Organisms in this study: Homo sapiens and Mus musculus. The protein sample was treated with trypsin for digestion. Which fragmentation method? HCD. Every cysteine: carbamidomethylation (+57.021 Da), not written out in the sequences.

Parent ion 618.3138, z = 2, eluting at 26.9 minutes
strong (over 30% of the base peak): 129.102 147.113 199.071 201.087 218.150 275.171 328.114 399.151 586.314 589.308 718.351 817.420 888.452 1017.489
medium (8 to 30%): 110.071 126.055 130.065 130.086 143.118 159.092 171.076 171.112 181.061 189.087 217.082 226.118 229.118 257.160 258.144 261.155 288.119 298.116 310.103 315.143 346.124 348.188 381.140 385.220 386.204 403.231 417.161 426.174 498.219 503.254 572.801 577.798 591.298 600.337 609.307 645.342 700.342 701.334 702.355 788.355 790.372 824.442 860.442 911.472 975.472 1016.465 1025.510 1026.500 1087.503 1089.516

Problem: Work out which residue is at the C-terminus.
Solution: The residue is lysine (K).

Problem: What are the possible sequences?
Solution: M[+15.9949]REIVGWSNK
Confidence: confident

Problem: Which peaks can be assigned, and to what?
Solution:
129.102  y1-H2O
130.086  y1-NH3
147.113  y1
159.092  imm. W
261.155  y2
348.188  y3
586.314  p-CH4SO++
591.298  y5
609.307  p-H2O++
645.342  b5
702.355  b6
824.442  b7-CH4SO
860.442  a7
888.452  b7
911.472  b8-CH4SO
975.472  b8
1089.516  b9
Likely co-fragmented peptide: ESEAVEWQQK (2+, m/z 617.29): b2 217.082, y2 275.171, b3 346.124, y3 403.231, b4 417.161, y4 589.308, y5 718.351, y6 817.420